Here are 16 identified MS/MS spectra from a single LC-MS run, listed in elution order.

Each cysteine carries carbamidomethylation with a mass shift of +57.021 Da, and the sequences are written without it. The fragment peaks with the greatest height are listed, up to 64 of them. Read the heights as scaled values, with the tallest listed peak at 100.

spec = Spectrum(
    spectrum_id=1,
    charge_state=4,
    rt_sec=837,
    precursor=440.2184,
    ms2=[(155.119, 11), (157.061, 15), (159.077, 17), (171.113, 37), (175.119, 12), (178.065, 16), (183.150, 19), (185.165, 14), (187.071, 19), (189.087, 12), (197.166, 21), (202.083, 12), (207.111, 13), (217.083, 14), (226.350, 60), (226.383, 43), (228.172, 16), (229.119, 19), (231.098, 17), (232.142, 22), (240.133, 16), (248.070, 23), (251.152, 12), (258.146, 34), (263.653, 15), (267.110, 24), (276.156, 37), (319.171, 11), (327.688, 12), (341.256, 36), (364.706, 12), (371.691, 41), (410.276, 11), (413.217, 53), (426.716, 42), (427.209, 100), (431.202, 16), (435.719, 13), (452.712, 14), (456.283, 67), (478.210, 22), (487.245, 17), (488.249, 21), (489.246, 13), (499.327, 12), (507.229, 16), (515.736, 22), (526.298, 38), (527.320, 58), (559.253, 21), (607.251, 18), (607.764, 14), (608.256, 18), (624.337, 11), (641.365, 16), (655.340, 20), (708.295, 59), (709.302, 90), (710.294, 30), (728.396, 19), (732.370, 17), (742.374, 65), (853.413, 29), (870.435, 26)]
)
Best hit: KVLDANSCQSELHEK (99%)
Fragment annotation:
m/z 276.156: y2
m/z 413.217: y3
m/z 207.111: y3++
m/z 526.298: y4
m/z 263.653: y4++
m/z 655.340: y5
m/z 742.374: y6
m/z 371.691: y6++
m/z 870.435: y7
m/z 435.719: y7++
m/z 515.736: y8++
m/z 559.253: y9++
m/z 709.302: y12++
m/z 228.172: b2
m/z 341.256: b3
m/z 456.283: b4
m/z 527.320: b5
m/z 641.365: b6
m/z 728.396: b7
m/z 364.706: b7++
m/z 258.146: y2-H2O
m/z 319.171: y5-H2O++
m/z 853.413: y7-NH3
m/z 426.716: y7-H2O++
m/z 427.209: y7-NH3++
m/z 507.229: y8-NH3++
m/z 607.764: y10-NH3++
m/z 624.337: b6-NH3
m/z 499.327: a5
m/z 159.077: DA-CO internal
m/z 187.071: DA internal
m/z 189.087: SE-CO internal
m/z 202.083: NS internal
m/z 217.083: SE internal
m/z 229.119: LD internal
m/z 248.070: SC internal
m/z 251.152: LH internal
m/z 267.110: HE internal

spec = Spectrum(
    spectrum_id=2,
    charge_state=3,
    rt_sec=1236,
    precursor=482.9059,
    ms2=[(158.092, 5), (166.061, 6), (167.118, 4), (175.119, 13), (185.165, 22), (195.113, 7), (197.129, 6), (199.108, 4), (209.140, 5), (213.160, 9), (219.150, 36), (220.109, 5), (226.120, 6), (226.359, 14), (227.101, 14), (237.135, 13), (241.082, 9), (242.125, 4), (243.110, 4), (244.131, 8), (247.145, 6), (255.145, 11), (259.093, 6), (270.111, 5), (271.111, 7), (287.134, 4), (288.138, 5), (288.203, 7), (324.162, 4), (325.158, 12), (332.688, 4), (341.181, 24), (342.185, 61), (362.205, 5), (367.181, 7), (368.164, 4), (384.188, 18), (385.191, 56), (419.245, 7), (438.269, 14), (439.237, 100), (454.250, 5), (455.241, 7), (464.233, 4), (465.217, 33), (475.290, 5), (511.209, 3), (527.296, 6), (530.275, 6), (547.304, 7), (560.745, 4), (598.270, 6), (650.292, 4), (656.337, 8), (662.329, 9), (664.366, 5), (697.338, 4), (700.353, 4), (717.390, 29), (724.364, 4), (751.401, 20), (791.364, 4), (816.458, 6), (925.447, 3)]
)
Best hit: LREQEEDQMLR (90%)
Fragment annotation:
m/z 175.119: y1
m/z 288.203: y2
m/z 419.245: y3
m/z 547.304: y4
m/z 662.329: y5
m/z 791.364: y6
m/z 527.296: b4
m/z 656.337: b5
m/z 158.092: y1-NH3
m/z 530.275: y4-NH3
m/z 255.145: b4-H2O++
m/z 384.188: b6-H2O++

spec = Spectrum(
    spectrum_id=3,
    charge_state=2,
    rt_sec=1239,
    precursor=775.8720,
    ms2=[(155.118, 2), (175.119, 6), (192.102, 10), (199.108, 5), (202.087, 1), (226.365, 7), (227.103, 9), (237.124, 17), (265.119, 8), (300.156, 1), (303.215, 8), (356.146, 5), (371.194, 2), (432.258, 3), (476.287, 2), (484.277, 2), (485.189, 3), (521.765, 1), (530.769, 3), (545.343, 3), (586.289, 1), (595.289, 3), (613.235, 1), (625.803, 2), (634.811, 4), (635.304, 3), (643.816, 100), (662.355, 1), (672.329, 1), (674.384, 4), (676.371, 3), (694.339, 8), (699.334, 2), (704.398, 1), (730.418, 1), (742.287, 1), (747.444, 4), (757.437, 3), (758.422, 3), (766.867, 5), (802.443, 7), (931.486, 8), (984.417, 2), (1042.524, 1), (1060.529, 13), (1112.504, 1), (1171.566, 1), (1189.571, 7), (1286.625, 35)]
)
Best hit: YTPEEEQELEKR (99%)
Fragment annotation:
m/z 175.119: y1
m/z 303.215: y2
m/z 432.258: y3
m/z 545.343: y4
m/z 674.384: y5
m/z 802.443: y6
m/z 931.486: y7
m/z 1060.529: y8
m/z 530.769: y8++
m/z 1189.571: y9
m/z 595.289: y9++
m/z 1286.625: y10
m/z 643.816: y10++
m/z 694.339: y11++
m/z 265.119: b2
m/z 1042.524: y8-H2O
m/z 521.765: y8-H2O++
m/z 1171.566: y9-H2O
m/z 586.289: y9-H2O++
m/z 634.811: y10-H2O++
m/z 635.304: y10-NH3++
m/z 237.124: a2
m/z 766.867: precursor-H2O++
m/z 199.108: TP internal
m/z 227.103: PE internal
m/z 356.146: PEE internal
m/z 371.194: QEL internal
m/z 485.189: PEEE internal
m/z 742.287: PEEEQE internal

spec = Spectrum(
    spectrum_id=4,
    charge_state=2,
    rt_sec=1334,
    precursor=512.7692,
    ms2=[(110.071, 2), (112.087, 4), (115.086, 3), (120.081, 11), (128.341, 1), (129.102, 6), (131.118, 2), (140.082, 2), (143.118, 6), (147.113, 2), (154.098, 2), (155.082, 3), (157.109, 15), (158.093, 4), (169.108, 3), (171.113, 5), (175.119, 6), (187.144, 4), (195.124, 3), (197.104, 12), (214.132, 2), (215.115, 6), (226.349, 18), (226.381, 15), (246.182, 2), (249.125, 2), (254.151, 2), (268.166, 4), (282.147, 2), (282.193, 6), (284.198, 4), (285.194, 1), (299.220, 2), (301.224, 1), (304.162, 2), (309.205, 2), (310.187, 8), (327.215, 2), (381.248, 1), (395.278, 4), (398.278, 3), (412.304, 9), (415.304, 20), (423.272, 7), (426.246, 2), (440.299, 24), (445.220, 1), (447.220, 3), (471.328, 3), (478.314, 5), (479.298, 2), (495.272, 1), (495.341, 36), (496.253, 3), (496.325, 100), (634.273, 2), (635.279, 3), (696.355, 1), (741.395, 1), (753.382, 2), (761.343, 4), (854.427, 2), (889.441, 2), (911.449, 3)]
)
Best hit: LGTGSAYEVK (90%)
Fragment annotation:
m/z 147.113: y1
m/z 246.182: y2
m/z 696.355: y6
m/z 753.382: y7
m/z 854.427: y8
m/z 911.449: y9
m/z 171.113: b2
m/z 129.102: y1-H2O
m/z 447.220: y9-H2O++
m/z 254.151: b3-H2O
m/z 761.343: b8-H2O
m/z 143.118: a2

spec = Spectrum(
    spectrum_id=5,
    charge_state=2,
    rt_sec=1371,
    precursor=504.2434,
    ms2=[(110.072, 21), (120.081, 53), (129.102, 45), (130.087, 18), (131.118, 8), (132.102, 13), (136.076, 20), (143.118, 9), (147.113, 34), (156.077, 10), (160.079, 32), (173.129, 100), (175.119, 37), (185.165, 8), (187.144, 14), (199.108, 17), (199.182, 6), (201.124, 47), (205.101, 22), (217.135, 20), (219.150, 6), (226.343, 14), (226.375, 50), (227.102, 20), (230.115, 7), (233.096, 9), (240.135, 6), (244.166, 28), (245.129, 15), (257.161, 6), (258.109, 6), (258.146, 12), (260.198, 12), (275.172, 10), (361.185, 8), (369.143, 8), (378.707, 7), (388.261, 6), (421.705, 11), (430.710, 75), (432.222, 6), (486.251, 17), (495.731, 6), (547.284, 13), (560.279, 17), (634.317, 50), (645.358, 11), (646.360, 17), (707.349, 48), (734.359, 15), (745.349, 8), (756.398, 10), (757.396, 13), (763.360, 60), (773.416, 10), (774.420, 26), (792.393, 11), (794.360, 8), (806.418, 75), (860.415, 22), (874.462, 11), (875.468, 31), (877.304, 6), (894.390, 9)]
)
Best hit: FPESSVADR (99%)
Fragment annotation:
m/z 175.119: y1
m/z 361.185: y3
m/z 547.284: y5
m/z 634.317: y6
m/z 763.360: y7
m/z 860.415: y8
m/z 430.710: y8++
m/z 245.129: b2
m/z 745.349: y7-H2O
m/z 421.705: y8-H2O++
m/z 217.135: a2
m/z 495.731: precursor-NH3++
m/z 240.135: SVA-H2O internal
m/z 258.146: SVA internal
m/z 120.081: F immonium

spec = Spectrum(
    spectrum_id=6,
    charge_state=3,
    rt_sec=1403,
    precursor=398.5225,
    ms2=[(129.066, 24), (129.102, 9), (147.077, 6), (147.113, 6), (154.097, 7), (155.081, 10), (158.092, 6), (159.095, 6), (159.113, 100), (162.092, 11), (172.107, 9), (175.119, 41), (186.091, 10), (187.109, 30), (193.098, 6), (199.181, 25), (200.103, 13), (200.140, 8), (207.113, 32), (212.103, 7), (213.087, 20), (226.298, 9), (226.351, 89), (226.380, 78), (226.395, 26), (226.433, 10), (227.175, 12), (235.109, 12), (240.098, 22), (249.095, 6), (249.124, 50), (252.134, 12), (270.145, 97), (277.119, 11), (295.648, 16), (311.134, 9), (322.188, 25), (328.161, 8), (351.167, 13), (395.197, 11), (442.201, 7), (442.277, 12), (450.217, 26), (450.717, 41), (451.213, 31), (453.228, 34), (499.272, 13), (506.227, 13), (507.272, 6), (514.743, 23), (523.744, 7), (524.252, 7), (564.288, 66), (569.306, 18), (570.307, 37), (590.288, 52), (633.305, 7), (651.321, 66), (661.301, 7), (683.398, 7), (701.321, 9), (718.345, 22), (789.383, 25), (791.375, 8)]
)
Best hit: FEQAQHMFR (99%)
Fragment annotation:
m/z 175.119: y1
m/z 322.188: y2
m/z 453.228: y3
m/z 590.288: y4
m/z 295.648: y4++
m/z 718.345: y5
m/z 789.383: y6
m/z 395.197: y6++
m/z 523.744: y8++
m/z 277.119: b2
m/z 158.092: y1-NH3
m/z 701.321: y5-NH3
m/z 351.167: y5-NH3++
m/z 450.717: y7-NH3++
m/z 514.743: y8-H2O++
m/z 249.124: a2
m/z 328.161: QAQ internal

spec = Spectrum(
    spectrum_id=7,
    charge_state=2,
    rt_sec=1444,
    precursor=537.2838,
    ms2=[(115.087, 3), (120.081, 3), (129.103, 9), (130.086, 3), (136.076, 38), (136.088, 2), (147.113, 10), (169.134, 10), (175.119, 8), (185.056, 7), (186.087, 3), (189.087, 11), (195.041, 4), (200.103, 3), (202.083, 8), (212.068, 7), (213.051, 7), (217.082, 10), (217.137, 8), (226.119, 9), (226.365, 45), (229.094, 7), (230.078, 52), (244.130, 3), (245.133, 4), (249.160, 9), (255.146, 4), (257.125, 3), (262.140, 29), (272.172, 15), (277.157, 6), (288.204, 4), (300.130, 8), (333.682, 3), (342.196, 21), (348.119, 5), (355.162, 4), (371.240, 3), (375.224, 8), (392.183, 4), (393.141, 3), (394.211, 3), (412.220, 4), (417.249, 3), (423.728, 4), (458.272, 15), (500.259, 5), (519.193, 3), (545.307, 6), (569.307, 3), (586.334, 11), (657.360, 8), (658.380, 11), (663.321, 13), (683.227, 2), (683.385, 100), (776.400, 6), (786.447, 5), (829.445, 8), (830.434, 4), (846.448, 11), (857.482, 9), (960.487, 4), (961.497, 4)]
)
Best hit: SEAQLQEIR (90%)
Fragment annotation:
m/z 175.119: y1
m/z 288.204: y2
m/z 417.249: y3
m/z 545.307: y4
m/z 658.380: y5
m/z 786.447: y6
m/z 857.482: y7
m/z 217.082: b2
m/z 189.087: a2

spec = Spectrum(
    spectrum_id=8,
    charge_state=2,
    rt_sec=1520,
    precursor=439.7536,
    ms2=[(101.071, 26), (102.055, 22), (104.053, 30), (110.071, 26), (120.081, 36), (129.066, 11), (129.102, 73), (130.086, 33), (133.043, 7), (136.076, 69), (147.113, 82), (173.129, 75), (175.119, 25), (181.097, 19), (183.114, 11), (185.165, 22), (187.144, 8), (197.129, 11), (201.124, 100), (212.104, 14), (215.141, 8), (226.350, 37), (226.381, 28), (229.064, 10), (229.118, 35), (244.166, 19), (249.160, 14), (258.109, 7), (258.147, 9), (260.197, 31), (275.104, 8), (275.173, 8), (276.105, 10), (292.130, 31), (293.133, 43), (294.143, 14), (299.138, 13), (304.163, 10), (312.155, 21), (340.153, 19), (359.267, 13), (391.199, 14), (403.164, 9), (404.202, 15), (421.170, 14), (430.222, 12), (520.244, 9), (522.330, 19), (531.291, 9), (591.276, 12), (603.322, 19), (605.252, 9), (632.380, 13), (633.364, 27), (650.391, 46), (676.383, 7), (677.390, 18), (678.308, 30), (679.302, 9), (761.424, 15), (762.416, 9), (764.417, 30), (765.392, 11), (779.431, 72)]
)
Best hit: VEQYVLK (99%)
Fragment annotation:
m/z 147.113: y1
m/z 260.197: y2
m/z 359.267: y3
m/z 522.330: y4
m/z 650.391: y5
m/z 779.431: y6
m/z 229.118: b2
m/z 520.244: b4
m/z 129.102: y1-H2O
m/z 130.086: y1-NH3
m/z 633.364: y5-NH3
m/z 761.424: y6-H2O
m/z 340.153: b3-NH3
m/z 201.124: a2
m/z 391.199: QYV internal
m/z 403.164: EQY-H2O internal
m/z 421.170: EQY internal
m/z 101.071: Q immonium
m/z 102.055: E immonium
m/z 136.076: Y immonium

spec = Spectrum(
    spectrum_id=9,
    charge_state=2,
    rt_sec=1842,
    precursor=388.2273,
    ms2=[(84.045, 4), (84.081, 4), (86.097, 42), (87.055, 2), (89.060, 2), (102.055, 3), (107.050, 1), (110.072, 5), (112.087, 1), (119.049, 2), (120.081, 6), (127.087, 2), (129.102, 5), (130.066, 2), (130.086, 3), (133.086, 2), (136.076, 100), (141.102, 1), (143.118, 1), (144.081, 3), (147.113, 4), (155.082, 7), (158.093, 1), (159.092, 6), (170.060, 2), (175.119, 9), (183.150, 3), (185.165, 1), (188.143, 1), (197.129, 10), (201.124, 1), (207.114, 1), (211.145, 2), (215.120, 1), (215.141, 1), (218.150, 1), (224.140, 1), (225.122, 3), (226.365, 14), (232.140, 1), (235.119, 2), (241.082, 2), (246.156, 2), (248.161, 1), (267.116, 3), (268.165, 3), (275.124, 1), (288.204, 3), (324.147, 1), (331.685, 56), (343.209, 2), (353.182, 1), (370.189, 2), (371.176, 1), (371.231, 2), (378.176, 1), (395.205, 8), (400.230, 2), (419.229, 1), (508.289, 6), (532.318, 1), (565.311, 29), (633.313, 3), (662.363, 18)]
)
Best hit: IPGIYGR (99%)
Fragment annotation:
m/z 175.119: y1
m/z 232.140: y2
m/z 395.205: y3
m/z 508.289: y4
m/z 565.311: y5
m/z 662.363: y6
m/z 331.685: y6++
m/z 211.145: b2
m/z 268.165: b3
m/z 158.093: y1-NH3
m/z 378.176: y3-NH3
m/z 183.150: a2
m/z 127.087: PG-CO internal
m/z 155.082: PG internal
m/z 86.097: L/I immonium
m/z 112.087: R-NH3 immonium
m/z 136.076: Y immonium

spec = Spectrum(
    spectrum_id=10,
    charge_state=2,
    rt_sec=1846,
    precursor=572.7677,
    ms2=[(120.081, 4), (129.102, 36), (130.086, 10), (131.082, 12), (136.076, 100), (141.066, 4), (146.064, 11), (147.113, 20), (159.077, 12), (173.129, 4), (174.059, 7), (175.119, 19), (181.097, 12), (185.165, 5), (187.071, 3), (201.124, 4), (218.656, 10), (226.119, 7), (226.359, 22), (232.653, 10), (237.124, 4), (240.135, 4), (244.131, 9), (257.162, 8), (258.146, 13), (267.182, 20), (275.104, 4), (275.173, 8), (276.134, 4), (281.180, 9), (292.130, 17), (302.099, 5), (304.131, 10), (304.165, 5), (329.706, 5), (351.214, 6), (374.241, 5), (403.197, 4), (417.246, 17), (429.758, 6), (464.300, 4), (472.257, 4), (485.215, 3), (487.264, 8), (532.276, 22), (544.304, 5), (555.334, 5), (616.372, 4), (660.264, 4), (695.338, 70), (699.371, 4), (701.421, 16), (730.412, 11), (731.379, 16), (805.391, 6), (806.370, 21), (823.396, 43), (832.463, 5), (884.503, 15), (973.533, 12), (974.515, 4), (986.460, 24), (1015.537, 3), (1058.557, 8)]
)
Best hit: GTYQYDLER (99%)
Fragment annotation:
m/z 175.119: y1
m/z 304.165: y2
m/z 417.246: y3
m/z 532.276: y4
m/z 695.338: y5
m/z 823.396: y6
m/z 986.460: y7
m/z 159.077: b2
m/z 805.391: y6-H2O
m/z 806.370: y6-NH3
m/z 403.197: y6-H2O++
m/z 485.215: y7-NH3++
m/z 141.066: b2-H2O
m/z 304.131: b3-H2O
m/z 131.082: a2
m/z 292.130: YQ internal
m/z 136.076: Y immonium
Another precursor seems to contribute: LPRPPPPEMPESLKK, charge 3, m/z 572.65; its peaks: y1 147.113, b4 464.300, y6 701.421, y7 832.463, b8 884.503, b9 1015.537, y9 1058.557

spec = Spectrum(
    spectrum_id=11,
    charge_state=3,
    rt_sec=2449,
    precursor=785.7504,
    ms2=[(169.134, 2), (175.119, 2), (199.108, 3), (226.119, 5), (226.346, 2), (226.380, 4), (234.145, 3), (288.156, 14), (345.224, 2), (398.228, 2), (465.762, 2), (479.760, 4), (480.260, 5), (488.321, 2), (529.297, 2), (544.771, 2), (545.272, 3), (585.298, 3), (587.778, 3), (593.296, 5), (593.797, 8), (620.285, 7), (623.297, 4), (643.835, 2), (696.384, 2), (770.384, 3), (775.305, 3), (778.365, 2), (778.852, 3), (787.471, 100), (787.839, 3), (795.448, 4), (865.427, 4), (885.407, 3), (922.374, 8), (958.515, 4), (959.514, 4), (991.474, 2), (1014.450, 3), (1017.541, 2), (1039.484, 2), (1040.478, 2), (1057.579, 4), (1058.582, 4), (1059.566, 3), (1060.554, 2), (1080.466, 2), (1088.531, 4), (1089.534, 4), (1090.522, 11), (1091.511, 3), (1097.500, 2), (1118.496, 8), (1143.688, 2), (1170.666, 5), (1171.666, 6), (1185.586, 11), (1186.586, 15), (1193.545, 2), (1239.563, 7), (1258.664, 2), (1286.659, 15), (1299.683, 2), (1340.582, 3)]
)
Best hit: GSVRAPQVYVLPPPEEEMTKK (90%)
Fragment annotation:
m/z 991.474: y8
m/z 1088.531: y9
m/z 544.771: y9++
m/z 1185.586: y10
m/z 593.296: y10++
m/z 696.384: b7
m/z 795.448: b8
m/z 398.228: b8++
m/z 958.515: b9
m/z 479.760: b9++
m/z 1057.579: b10
m/z 529.297: b10++
m/z 1170.666: b11
m/z 226.119: b3-H2O
m/z 480.260: b9++ M+1
m/z 959.514: b9 M+1
m/z 1058.582: b10 M+1
m/z 1089.534: y9 M+1
m/z 1171.666: b11 M+1
m/z 1186.586: y10 M+1

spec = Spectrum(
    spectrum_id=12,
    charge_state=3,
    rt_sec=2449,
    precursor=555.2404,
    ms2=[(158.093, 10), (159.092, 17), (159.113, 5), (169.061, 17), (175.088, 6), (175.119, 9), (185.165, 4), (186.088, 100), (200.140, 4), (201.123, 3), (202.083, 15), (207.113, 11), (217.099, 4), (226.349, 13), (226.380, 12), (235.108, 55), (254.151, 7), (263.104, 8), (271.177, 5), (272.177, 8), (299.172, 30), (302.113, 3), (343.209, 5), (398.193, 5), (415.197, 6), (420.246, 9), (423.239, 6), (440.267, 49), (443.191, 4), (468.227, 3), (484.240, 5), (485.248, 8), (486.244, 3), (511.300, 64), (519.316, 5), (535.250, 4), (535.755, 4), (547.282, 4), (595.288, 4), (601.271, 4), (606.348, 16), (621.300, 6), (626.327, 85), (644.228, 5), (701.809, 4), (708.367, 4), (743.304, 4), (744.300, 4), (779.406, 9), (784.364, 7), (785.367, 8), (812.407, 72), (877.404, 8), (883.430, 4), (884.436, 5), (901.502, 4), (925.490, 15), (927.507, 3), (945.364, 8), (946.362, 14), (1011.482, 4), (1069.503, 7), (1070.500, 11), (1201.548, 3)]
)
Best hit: DFSNMGEVYHSSYK (90%)
Fragment annotation:
m/z 484.240: y4
m/z 621.300: y5
m/z 784.364: y6
m/z 883.430: y7
m/z 1069.503: y9
m/z 535.250: y9++
m/z 263.104: b2
m/z 235.108: a2
m/z 535.755: y9++ M+1
Another precursor seems to contribute: ANLWDAPPAR, charge 2, m/z 555.79; its peaks: y1 175.119, b2 186.088, b3 299.172, y3 343.209, b4 485.248, y5 511.300, y6 626.327, y7 812.407, y8 925.490

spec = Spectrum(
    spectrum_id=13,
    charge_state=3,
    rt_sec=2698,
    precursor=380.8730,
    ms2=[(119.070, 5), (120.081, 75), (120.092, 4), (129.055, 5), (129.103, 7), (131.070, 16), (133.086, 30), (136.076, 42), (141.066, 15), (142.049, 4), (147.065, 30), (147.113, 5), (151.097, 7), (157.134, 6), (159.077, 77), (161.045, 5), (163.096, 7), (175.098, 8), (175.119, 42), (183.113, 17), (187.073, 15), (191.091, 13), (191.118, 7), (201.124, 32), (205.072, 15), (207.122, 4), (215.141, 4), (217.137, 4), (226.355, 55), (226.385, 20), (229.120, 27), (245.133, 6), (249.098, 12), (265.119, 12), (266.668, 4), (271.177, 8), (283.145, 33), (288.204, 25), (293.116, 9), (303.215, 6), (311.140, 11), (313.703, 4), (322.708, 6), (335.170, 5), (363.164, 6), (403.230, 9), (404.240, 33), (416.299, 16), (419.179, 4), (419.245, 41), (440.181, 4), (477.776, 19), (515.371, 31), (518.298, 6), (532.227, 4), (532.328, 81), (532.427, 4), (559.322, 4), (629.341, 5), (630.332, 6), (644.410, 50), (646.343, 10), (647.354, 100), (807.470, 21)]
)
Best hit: DAFYEVLKR (99%)
Fragment annotation:
m/z 175.119: y1
m/z 303.215: y2
m/z 416.299: y3
m/z 515.371: y4
m/z 644.410: y5
m/z 322.708: y5++
m/z 807.470: y6
m/z 404.240: y6++
m/z 477.776: y7++
m/z 187.073: b2
m/z 313.703: y5-H2O++
m/z 159.077: a2
m/z 440.181: FYE internal
m/z 120.081: F immonium
m/z 136.076: Y immonium

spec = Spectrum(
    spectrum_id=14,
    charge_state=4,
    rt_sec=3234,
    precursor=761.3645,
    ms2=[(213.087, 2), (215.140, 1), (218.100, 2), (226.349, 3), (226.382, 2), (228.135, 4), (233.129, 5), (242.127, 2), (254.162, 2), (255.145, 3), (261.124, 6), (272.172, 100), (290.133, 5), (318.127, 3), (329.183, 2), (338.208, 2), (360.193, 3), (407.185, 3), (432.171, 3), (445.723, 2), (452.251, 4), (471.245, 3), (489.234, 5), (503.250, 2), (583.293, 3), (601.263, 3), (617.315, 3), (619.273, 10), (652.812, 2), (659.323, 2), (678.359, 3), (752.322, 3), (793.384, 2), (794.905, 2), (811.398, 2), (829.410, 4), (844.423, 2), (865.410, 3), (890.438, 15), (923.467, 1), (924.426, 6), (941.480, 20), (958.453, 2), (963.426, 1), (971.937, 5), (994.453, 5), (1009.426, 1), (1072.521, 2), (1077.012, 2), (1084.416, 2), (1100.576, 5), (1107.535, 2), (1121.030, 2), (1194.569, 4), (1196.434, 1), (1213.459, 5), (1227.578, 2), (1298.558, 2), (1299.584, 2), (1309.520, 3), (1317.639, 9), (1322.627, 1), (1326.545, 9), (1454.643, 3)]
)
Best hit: WMNVGHEDDELKPYVEPLPDYKDPR (90%)
Fragment annotation:
m/z 272.172: y2
m/z 678.359: y5
m/z 793.384: y6
m/z 890.438: y7
m/z 445.723: y7++
m/z 1100.576: y9
m/z 794.905: y13++
m/z 318.127: b2
m/z 432.171: b3
m/z 1084.416: b9
m/z 1213.459: b10
m/z 1326.545: b11
m/z 1454.643: b12
m/z 971.937: b16++
m/z 1077.012: b18++
m/z 924.426: b23+++
m/z 254.162: y2-H2O
m/z 255.145: y2-NH3
m/z 1196.434: b10-NH3
m/z 1309.520: b11-NH3
m/z 963.426: b16-NH3++
m/z 290.133: a2
m/z 213.087: PD internal
m/z 233.129: PY-CO internal
m/z 261.124: PY internal
m/z 360.193: PYV internal
m/z 489.234: PYVE internal
m/z 619.273: PDYKD internal
Another precursor seems to contribute: TVQSLEIDLDSM[+15.9949]R, charge 2, m/z 761.88; its peaks: b3 329.183, y6 752.322, y7 865.410, y8 994.453, y9 1107.535, y10 1194.569, y11 1322.627

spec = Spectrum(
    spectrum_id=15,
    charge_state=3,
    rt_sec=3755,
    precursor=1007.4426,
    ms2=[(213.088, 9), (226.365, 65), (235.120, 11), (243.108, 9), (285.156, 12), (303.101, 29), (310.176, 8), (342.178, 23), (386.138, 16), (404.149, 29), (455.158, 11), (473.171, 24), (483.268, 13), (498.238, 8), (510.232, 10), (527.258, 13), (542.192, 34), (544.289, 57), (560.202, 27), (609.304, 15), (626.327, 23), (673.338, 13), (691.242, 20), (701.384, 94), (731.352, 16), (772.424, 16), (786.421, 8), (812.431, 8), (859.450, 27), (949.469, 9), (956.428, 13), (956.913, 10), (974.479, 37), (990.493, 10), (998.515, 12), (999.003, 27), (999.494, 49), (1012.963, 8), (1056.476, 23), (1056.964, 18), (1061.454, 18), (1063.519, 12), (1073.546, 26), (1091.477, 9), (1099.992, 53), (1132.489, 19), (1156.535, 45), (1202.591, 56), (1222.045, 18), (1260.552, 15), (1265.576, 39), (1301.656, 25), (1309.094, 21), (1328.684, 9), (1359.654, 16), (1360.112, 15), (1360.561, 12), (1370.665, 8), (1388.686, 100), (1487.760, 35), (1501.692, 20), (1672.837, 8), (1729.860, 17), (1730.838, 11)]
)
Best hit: [+42.0106]-METSSMLSSLNDECKSDNYIEPHYK (99%)
Fragment annotation:
m/z 310.176: y2
m/z 544.289: y4
m/z 673.338: y5
m/z 786.421: y6
m/z 949.469: y7
m/z 1063.519: y8
m/z 1265.576: y10
m/z 956.428: y15++
m/z 1012.963: y16++
m/z 1056.476: y17++
m/z 1099.992: y18++
m/z 1156.535: y19++
m/z 1222.045: y20++
m/z 1309.094: y22++
m/z 303.101: b2
m/z 404.149: b3
m/z 527.258: y4-NH3
m/z 386.138: b3-H2O
m/z 473.171: b4-H2O
m/z 560.202: b5-H2O
m/z 691.242: b6-H2O
m/z 1091.477: b10-H2O
Another precursor seems to contribute: GQVGGQVSVEVDSAPGTDLAK, charge 2, m/z 1007.51; its peaks: b3 285.156, b4 342.178, b7 626.327, y7 701.384, y8 772.424, b9 812.431, y9 859.450, y10 974.479, y11 1073.546, y12 1202.591, y13 1301.656, y15 1487.760, y17 1672.837, y18 1729.860

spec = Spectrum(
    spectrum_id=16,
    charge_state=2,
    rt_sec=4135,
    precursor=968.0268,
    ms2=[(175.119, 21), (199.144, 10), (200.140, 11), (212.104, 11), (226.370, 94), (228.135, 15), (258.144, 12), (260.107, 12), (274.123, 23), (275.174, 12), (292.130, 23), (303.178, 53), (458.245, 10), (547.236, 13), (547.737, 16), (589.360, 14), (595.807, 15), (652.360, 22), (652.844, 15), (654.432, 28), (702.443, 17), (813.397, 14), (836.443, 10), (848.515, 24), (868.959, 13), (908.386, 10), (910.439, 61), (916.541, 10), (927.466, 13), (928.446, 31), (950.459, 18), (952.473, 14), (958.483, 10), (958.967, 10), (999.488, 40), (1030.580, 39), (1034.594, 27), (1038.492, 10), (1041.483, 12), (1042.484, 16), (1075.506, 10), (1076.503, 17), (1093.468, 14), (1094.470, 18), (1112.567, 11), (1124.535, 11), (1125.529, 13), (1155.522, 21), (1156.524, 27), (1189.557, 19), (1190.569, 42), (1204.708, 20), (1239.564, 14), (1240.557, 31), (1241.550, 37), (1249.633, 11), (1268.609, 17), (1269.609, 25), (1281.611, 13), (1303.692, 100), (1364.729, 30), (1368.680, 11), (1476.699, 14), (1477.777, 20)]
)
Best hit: VVMQLCGLWGHPVLAVR (90%)
Fragment annotation:
m/z 175.119: y1
m/z 654.432: y6
m/z 848.515: y8
m/z 1034.594: y9
m/z 1204.708: y11
m/z 1364.729: y12
m/z 868.959: y15++
m/z 199.144: b2
m/z 458.245: b4

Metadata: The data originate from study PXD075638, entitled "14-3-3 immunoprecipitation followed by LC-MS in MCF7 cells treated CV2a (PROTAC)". The biological source of the sample is Homo sapiens. Pan-14-3-3 antibody immunoprecipitation from 1 mg lysate on protein A/G magnetic beads, on-bead trypsin digestion, C18 desalting; nanoLC C18 50 cm, 68 min gradient, Orbitrap Exploris 480, DDA HCD positive mode. Sample conditions: strain: MCF7; material: cells; extract: pan-14-3-3 immunoprecipitation. The protein sample was treated with trypsin for digestion. Spectra were acquired by HCD fragmentation; the instrument was Orbitrap Exploris 480.